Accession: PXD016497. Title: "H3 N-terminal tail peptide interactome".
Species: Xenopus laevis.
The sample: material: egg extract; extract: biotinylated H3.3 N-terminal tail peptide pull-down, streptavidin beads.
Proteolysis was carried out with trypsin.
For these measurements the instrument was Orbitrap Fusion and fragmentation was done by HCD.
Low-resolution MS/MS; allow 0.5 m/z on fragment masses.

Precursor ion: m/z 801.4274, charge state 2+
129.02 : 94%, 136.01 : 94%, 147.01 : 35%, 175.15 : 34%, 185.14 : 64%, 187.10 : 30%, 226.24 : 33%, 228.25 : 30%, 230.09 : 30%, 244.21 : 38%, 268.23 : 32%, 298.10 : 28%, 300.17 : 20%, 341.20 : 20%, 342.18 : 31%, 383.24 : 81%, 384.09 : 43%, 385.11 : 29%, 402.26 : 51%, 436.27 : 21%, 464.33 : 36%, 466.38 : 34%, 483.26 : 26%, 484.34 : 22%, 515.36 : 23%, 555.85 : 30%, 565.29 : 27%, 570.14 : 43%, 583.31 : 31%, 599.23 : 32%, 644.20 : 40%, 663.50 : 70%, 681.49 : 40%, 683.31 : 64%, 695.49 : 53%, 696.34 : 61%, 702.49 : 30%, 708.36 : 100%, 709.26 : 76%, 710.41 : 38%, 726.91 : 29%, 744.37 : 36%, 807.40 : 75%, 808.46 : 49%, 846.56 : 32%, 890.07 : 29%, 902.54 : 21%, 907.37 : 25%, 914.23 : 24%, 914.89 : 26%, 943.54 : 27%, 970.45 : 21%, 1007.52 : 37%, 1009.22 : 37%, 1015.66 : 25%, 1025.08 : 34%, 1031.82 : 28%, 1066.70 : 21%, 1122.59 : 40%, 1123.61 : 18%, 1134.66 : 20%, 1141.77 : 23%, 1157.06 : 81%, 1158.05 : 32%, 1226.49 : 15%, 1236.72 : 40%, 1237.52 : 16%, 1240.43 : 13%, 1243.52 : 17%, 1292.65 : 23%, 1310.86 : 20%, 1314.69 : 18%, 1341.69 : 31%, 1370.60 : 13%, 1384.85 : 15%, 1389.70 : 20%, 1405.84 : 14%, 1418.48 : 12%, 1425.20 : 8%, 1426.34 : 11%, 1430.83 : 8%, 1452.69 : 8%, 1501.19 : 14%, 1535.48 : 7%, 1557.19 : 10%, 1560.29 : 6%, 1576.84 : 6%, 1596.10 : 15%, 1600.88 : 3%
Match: LVPGLDTVVPM(ox)ESTK (prob. 0.99)
Mods: oxidation on M11
Elemental formula: C70H120N16O24S
Calculated mass: 1600.8382 Da
Mass error: +1.3 ppm
Matched intensity: 21%
Order taken from the database: L1-V2, G4-L5, P10-M11, E12-T14
Peak labels: y1+ at 147.01 | a2+ at 185.14 | y4+ at 464.33 | y13++ at 695.49 | b7+ at 696.34 | y6+ at 708.36 | y7+ at 807.40 | y7+ M+1 at 808.46 | y9+ at 1007.52 | y10+ at 1122.59 | y10+ M+1 at 1123.61 | y12+ at 1292.65 | y13+ at 1389.70